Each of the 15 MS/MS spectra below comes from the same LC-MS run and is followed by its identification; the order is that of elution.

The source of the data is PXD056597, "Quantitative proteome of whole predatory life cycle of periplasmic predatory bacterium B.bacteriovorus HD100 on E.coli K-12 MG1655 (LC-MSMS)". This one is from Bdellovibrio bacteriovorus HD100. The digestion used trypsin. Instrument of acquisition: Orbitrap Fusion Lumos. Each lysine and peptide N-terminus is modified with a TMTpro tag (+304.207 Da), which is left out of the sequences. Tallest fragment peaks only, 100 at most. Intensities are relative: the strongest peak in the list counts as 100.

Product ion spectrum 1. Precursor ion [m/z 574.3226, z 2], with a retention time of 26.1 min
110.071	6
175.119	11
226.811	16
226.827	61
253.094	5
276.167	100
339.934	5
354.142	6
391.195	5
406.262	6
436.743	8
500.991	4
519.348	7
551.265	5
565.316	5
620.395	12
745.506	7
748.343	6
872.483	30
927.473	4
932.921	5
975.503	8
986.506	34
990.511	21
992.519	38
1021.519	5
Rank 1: TLTHDTR
Conf.: 98%
Fragment ions: 175.119 (y(1)), 276.167 (y(2)), 391.195 (y(3)), 406.262 (b(1)), 519.348 (b(2)), 620.395 (b(3)), 872.483 (b(5)), 436.743 (b(5)++), 565.316 (parent-H2O++), 253.094 (internal HD), 354.142 (internal THD), 110.071 (imm(H))

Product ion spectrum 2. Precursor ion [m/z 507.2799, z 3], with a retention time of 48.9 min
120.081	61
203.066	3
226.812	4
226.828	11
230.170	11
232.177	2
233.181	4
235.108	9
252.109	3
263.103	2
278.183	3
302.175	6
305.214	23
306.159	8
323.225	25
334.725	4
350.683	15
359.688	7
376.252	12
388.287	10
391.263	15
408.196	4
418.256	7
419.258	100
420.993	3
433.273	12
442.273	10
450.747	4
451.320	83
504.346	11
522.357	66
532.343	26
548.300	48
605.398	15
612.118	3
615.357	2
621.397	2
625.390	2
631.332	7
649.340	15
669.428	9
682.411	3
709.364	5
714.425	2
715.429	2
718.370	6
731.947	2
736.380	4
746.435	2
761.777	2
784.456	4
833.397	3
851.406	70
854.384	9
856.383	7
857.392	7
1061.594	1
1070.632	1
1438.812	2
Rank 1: AGDTSDFAK
Conf.: 99%
Fragment ions: 451.320 (y(1)), 522.357 (y(2)), 669.428 (y(3)), 784.456 (y(4)), 376.252 (b(1)), 433.273 (b(2)), 548.300 (b(3)), 736.380 (b(5)), 851.406 (b(6)), 504.346 (y(2)-H2O), 631.332 (b(4)-H2O), 718.370 (b(5)-H2O), 833.397 (b(6)-H2O), 203.066 (internal SD), 235.108 (internal DF-CO), 263.103 (internal DF), 120.081 (imm(F)), 305.214 (cleaved tag)

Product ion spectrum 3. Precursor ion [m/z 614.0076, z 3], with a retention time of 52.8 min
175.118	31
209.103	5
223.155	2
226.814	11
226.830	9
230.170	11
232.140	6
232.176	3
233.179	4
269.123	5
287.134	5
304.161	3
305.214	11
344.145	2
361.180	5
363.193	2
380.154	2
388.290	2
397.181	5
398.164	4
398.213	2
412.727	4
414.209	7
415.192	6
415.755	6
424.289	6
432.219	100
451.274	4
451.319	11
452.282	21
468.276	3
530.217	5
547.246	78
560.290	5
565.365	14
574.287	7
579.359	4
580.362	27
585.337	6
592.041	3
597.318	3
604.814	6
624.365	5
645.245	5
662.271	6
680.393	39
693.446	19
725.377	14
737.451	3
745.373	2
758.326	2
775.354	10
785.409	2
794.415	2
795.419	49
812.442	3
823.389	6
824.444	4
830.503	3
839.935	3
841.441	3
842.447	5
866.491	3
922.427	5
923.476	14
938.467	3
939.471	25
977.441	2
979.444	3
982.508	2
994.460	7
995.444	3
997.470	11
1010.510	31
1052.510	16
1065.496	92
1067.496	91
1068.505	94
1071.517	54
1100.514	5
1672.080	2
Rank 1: YEGAVDAHIEK
Conf.: 90%
Fragment ions: 451.319 (y(1)), 580.362 (y(2)), 693.446 (y(3)), 830.503 (y(4)), 415.755 (y(4)++), 451.274 (y(5)++), 468.276 (b(1)), 597.318 (b(2)), 725.377 (b(4)), 824.444 (b(5)), 939.471 (b(6)), 1010.510 (b(7)), 574.287 (b(8)++), 982.508 (a(7)), 305.214 (cleaved tag)
Likely co-fragmented peptide: FLDDQER (2+), giving 175.118 (y(1)), 304.161 (y(2)), 432.219 (y(3)), 547.246 (y(4)), 565.365 (b(2)), 662.271 (y(5)), 680.393 (b(3)), 775.354 (y(6)), 795.419 (b(4)), 923.476 (b(5))

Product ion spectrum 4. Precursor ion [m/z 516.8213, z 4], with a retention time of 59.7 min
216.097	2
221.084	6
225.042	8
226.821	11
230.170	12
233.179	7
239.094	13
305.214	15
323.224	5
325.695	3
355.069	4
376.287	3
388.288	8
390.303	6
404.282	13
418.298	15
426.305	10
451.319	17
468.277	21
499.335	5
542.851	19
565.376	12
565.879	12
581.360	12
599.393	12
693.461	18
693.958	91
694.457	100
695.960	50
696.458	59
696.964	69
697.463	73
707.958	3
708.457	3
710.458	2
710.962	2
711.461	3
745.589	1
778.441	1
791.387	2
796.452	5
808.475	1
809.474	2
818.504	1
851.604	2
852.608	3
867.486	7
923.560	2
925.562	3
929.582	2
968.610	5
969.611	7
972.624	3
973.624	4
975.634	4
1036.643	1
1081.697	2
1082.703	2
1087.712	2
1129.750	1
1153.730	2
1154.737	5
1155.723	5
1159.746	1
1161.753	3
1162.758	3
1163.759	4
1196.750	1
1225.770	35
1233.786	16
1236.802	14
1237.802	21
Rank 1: YISQAISNKK
Conf.: 90%
Fragment ions: 451.319 (y(1)), 499.335 (y(3)++), 542.851 (y(4)++), 599.393 (y(5)++), 468.277 (b(1)), 581.360 (b(2)), 796.452 (b(4)), 867.486 (b(5)), 778.441 (b(4)-H2O), 305.214 (cleaved tag)

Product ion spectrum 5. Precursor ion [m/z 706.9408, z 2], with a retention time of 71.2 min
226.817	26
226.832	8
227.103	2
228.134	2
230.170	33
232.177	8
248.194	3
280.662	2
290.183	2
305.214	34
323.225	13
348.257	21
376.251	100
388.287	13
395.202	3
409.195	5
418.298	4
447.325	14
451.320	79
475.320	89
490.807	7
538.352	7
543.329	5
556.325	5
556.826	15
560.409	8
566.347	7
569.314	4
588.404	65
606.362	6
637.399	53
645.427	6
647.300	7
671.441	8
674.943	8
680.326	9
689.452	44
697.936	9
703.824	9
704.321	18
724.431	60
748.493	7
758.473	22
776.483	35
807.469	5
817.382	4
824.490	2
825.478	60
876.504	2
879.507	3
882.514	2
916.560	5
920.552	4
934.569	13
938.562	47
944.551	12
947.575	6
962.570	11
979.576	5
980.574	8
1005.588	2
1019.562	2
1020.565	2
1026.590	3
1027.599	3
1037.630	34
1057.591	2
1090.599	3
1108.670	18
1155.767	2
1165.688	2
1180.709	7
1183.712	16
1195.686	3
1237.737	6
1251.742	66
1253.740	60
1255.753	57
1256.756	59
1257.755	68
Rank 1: AVLTSWK
Conf.: 99%
Fragment ions: 451.320 (y(1)), 637.399 (y(2)), 724.431 (y(3)), 825.478 (y(4)), 938.562 (y(5)), 1037.630 (y(6)), 376.251 (b(1)), 475.320 (b(2)), 588.404 (b(3)), 689.452 (b(4)), 776.483 (b(5)), 962.570 (b(6)), 807.469 (y(4)-H2O), 920.552 (y(5)-H2O), 671.441 (b(4)-H2O), 758.473 (b(5)-H2O), 944.551 (b(6)-H2O), 348.257 (a(1)), 447.325 (a(2)), 560.409 (a(3)), 748.493 (a(5)), 934.569 (a(6)), 697.936 (parent-H2O++), 305.214 (cleaved tag)

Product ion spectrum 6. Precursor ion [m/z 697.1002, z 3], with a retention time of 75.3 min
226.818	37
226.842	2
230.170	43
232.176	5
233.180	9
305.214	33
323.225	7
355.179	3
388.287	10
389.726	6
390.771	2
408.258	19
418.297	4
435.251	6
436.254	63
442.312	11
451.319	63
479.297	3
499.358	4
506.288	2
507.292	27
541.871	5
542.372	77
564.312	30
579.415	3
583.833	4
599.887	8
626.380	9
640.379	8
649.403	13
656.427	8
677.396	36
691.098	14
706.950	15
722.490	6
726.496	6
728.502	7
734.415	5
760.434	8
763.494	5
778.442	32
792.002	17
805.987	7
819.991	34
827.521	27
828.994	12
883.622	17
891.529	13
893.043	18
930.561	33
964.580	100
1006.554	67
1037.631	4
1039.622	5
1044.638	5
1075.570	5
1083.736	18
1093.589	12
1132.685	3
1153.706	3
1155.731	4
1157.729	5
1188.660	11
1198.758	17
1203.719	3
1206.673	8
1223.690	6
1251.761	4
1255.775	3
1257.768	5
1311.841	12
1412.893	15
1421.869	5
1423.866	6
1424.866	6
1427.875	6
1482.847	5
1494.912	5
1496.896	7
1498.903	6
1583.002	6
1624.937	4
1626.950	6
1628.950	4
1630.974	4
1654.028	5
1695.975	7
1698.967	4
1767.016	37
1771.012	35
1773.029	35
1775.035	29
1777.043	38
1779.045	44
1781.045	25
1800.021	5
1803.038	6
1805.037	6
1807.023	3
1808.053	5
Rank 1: MAGLTLDSLKK
Conf.: 99%
Fragment ions: 451.319 (y(1)), 883.622 (y(2)), 442.312 (y(2)++), 1083.736 (y(4)), 542.372 (y(4)++), 1198.758 (y(5)), 599.887 (y(5)++), 1311.841 (y(6)), 656.427 (y(6)++), 1412.893 (y(7)), 706.950 (y(7)++), 763.494 (y(8)++), 1583.002 (y(9)), 792.002 (y(9)++), 1654.028 (y(10)), 827.521 (y(10)++), 436.254 (b(1)), 507.292 (b(2)), 564.312 (b(3)), 677.396 (b(4)), 778.442 (b(5)), 891.529 (b(6)), 1006.554 (b(7)), 1093.589 (b(8)), 1206.673 (b(9)), 819.991 (b(10)++), 760.434 (b(5)-H2O), 1075.570 (b(8)-H2O), 1188.660 (b(9)-H2O), 408.258 (a(1)), 479.297 (a(2)), 649.403 (a(4)), 691.098 (parent-H2O+++), 305.214 (cleaved tag)

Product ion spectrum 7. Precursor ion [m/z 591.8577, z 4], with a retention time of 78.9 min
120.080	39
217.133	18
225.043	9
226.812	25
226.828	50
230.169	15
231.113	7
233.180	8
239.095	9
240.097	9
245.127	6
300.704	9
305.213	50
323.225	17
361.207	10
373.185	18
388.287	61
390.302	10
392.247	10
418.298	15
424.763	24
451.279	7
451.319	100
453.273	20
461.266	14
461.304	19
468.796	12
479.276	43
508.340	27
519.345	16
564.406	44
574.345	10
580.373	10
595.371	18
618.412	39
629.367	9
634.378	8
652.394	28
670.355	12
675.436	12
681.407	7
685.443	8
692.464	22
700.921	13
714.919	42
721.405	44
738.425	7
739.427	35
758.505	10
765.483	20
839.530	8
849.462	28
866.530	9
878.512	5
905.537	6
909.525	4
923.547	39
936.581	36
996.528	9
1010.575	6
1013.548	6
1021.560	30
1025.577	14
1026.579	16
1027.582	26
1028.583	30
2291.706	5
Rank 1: SSLEQFKPFQLK
Conf.: 99%
Fragment ions: 451.319 (y(1)), 564.406 (y(2)), 692.464 (y(3)), 839.530 (y(4)), 936.581 (y(5)), 468.796 (y(5)++), 392.247 (b(1)), 479.276 (b(2)), 721.405 (b(4)), 849.462 (b(5)), 996.528 (b(6)), 714.919 (b(7)++), 675.436 (y(3)-NH3), 878.512 (y(9)-NH3++), 461.266 (b(2)-H2O), 574.345 (b(3)-H2O), 451.279 (a(2)), 373.185 (internal PFQ), 120.080 (imm(F)), 305.213 (cleaved tag)
Likely co-fragmented peptide: ITVFTGLSGSGK (3+), giving 508.340 (y(2)), 519.345 (b(2)), 595.371 (y(3)), 618.412 (b(3)), 652.394 (y(4)), 739.427 (y(5)), 765.483 (b(4)), 866.530 (b(5)), 909.525 (y(7)), 923.547 (b(6)), 1010.575 (y(8))

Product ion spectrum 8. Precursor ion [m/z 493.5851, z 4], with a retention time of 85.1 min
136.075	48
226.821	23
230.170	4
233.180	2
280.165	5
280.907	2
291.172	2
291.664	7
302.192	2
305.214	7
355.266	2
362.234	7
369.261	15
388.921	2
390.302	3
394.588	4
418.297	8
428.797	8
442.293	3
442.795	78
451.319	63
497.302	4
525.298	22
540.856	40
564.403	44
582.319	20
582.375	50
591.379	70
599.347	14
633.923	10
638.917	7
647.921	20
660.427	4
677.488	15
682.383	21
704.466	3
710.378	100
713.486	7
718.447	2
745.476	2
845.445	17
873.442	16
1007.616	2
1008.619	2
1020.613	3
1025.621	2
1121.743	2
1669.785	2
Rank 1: KFPVTILLK
Conf.: 99%
Fragment ions: 451.319 (y(1)), 564.403 (y(2)), 677.488 (y(3)), 369.261 (b(1)++), 442.795 (b(2)++), 540.856 (b(4)++), 591.379 (b(5)++), 647.921 (b(6)++), 704.466 (b(7)++), 582.375 (b(5)-H2O++), 638.917 (b(6)-H2O++), 305.214 (cleaved tag)

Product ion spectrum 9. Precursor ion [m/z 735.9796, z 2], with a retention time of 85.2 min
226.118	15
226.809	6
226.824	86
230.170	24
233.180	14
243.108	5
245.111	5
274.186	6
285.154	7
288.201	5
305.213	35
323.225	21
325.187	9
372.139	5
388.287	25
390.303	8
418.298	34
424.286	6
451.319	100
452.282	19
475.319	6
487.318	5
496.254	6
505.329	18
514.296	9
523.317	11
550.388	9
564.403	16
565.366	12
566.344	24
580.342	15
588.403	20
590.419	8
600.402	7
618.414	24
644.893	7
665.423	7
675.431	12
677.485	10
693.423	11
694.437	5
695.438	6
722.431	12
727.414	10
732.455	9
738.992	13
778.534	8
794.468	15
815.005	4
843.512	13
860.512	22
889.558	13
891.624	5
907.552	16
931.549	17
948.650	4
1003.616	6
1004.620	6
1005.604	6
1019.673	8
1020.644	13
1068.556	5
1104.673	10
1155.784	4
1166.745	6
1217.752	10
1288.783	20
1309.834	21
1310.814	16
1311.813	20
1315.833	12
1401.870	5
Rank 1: FAGLTLIK
Conf.: 99%
Fragment ions: 451.319 (y(1)), 564.403 (y(2)), 677.485 (y(3)), 778.534 (y(4)), 891.624 (y(5)), 948.650 (y(6)), 1019.673 (y(7)), 452.282 (b(1)), 523.317 (b(2)), 580.342 (b(3)), 693.423 (b(4)), 794.468 (b(5)), 907.552 (b(6)), 1020.644 (b(7)), 889.558 (b(6)-H2O), 424.286 (a(1)), 305.213 (cleaved tag)

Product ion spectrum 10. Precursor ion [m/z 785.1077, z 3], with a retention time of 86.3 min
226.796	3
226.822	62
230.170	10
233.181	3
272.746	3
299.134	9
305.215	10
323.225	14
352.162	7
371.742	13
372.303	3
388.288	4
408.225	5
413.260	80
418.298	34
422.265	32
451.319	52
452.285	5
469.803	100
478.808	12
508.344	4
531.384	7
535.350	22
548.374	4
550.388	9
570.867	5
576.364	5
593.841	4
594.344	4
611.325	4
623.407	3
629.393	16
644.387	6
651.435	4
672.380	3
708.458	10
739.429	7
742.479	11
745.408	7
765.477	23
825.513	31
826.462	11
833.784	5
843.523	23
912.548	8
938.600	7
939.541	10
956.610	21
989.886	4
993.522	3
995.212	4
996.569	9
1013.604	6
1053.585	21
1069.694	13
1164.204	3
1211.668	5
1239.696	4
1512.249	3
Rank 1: IGTYSLGGWTTFGGTVK
Conf.: 99%
Fragment ions: 451.319 (y(1)), 550.388 (y(2)), 651.435 (y(3)), 708.458 (y(4)), 765.477 (y(5)), 912.548 (y(6)), 1013.604 (y(7)), 418.298 (b(1)), 576.364 (b(3)), 739.429 (b(4)), 826.462 (b(5)), 939.541 (b(6)), 996.569 (b(7)), 1053.585 (b(8)), 548.374 (a(3)), 305.215 (cleaved tag)

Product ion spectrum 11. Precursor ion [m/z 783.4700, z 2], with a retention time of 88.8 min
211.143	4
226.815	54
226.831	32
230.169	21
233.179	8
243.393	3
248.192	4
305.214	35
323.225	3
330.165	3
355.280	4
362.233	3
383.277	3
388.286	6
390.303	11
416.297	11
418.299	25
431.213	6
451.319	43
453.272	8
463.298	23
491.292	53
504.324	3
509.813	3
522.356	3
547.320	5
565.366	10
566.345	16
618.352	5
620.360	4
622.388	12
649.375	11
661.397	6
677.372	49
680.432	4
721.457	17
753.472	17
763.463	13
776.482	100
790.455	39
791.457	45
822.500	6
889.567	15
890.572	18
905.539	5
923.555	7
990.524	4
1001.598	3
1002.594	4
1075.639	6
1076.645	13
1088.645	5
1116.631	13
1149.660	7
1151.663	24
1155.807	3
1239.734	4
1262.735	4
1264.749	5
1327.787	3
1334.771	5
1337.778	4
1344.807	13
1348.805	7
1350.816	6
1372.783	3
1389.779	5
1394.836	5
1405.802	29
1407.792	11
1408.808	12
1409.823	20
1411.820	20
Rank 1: WWLPLDK
Conf.: 90%
Fragment ions: 451.319 (y(1)), 566.345 (y(2)), 776.482 (y(4)), 889.567 (y(5)), 1075.639 (y(6)), 491.292 (b(1)), 677.372 (b(2)), 790.455 (b(3)), 463.298 (a(1)), 649.375 (a(2)), 305.214 (cleaved tag)

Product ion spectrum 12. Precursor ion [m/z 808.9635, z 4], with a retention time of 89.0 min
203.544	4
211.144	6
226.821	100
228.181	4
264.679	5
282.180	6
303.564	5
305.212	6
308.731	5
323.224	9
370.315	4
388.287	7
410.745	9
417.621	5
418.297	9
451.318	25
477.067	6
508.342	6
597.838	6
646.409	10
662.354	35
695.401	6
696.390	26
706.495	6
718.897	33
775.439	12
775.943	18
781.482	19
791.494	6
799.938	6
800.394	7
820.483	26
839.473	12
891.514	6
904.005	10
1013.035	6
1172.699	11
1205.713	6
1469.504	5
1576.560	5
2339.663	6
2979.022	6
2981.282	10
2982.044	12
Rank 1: M[Oxidation]PNHPLALELLQQVGVPLAAPSANK
Conf.: 90%
Fragment ions: 451.318 (y(1)), 820.483 (y(5)), 410.745 (y(5)++), 891.514 (y(6)), 1172.699 (y(9)), 800.394 (b(4)), 597.838 (b(8)++), 662.354 (b(9)++), 718.897 (b(10)++), 775.439 (b(11)++), 839.473 (b(12)++), 282.180 (internal PLA), 305.212 (cleaved tag), 775.943 (b(11)++ isotope)

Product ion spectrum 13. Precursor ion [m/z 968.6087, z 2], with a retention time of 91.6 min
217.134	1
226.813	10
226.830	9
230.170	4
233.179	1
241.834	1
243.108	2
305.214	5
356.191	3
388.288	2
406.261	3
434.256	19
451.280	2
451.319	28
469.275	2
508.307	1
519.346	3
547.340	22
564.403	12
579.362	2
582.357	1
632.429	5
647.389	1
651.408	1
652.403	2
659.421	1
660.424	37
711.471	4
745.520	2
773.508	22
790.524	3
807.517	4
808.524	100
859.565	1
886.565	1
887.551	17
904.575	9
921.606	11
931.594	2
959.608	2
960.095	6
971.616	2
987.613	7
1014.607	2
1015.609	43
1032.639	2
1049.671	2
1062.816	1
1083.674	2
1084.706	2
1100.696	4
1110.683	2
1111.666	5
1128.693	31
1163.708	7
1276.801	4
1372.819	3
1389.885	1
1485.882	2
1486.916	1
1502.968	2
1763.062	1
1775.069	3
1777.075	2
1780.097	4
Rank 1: ELLLNQIPFLK
Conf.: 99%
Fragment ions: 451.319 (y(1)), 564.403 (y(2)), 711.471 (y(3)), 808.524 (y(4)), 921.606 (y(5)), 1049.671 (y(6)), 1163.708 (y(7)), 582.357 (y(7)++), 1276.801 (y(8)), 1389.885 (y(9)), 1502.968 (y(10)), 434.256 (b(1)), 547.340 (b(2)), 660.424 (b(3)), 773.508 (b(4)), 887.551 (b(5)), 1015.609 (b(6)), 1128.693 (b(7)), 1372.819 (b(9)), 904.575 (y(5)-NH3), 1032.639 (y(6)-NH3), 1110.683 (b(7)-H2O), 1111.666 (b(7)-NH3), 406.261 (a(1)), 519.346 (a(2)), 632.429 (a(3)), 987.613 (a(6)), 1100.696 (a(7)), 959.608 (parent-H2O++), 960.095 (parent-NH3++), 243.108 (internal NQ), 356.191 (internal LNQ), 469.275 (internal LLNQ), 305.214 (cleaved tag)

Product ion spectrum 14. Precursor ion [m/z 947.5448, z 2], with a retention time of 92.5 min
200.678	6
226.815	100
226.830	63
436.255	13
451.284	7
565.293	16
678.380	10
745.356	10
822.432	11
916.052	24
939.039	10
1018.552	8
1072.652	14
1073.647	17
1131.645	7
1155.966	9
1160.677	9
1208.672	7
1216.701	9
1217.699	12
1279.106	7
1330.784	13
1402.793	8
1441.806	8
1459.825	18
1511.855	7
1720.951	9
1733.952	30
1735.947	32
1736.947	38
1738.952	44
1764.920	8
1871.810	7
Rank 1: MELGSPVILISAFGR
Conf.: 90%
Fragment ions: 1072.652 (y(10)), 1216.701 (y(12)), 436.255 (b(1)), 565.293 (b(2)), 678.380 (b(3)), 822.432 (b(5)), 1018.552 (b(7)), 1131.645 (b(8)), 1441.806 (y(14)-NH3), 939.039 (parent-NH3++), 1073.647 (y(10) isotope), 1217.699 (y(12) isotope)

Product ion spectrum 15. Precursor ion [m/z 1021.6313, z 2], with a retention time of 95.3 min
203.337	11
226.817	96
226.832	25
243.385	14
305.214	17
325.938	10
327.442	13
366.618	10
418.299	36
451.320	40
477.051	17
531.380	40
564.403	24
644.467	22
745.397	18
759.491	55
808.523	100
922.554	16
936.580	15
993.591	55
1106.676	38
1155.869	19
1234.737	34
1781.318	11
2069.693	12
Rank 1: LLLDYAIQPFLK
Conf.: 99%
Fragment ions: 451.320 (y(1)), 564.403 (y(2)), 808.523 (y(4)), 936.580 (y(5)), 418.299 (b(1)), 531.380 (b(2)), 644.467 (b(3)), 759.491 (b(4)), 922.554 (b(5)), 993.591 (b(6)), 1106.676 (b(7)), 1234.737 (b(8)), 305.214 (cleaved tag)